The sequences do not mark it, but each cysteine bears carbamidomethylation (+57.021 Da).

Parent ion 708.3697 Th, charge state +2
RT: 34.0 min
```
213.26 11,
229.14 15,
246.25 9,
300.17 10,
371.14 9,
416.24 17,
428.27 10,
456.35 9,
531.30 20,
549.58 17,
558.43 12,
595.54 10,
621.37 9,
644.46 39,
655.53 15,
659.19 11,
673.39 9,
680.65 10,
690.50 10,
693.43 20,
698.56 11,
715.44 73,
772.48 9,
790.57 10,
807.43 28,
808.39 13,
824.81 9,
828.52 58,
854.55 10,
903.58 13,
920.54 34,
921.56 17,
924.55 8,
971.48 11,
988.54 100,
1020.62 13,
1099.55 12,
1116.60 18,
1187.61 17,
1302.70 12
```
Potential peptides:
1) LDAQCLALDAVAR, probability 99%
Monoisotopic mass: 1414.7238 Da | Share of listed intensity explained: 59% | Bond coverage: 10 of 12 | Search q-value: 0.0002 | Neutral mass: 1414.725 Da
Assignments: [(246.25, "y2+"), (416.24, "y4+"), (531.30, "y5+"), (644.46, "y6+"), (715.44, "y7+"), (828.52, "y8+"), (988.54, "y9+"), (1116.60, "y10+"), (1187.61, "y11+"), (1302.70, "y12+"), (229.14, "b2+"), (300.17, "b3+"), (428.27, "b4+"), (772.48, "b7+"), (971.48, "y9-NH3+"), (1099.55, "y10-NH3+"), (673.39, "a6+")]

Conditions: The sample: run type: fraction series; organism: Candidatus Nanohaloarchaeum antarcticus with Halorubrum lacusprofundi (enrichment co-culture); material: cells (whole cell protein extract); extract: SDS-PAGE gel slice, in-gel trypsin digest; fraction: gel slice below 52 kDa. Proteolysis: trypsin. The instrument was Orbitrap Fusion Lumos. Fragments were measured at unit resolution, so match them within 0.5 m/z.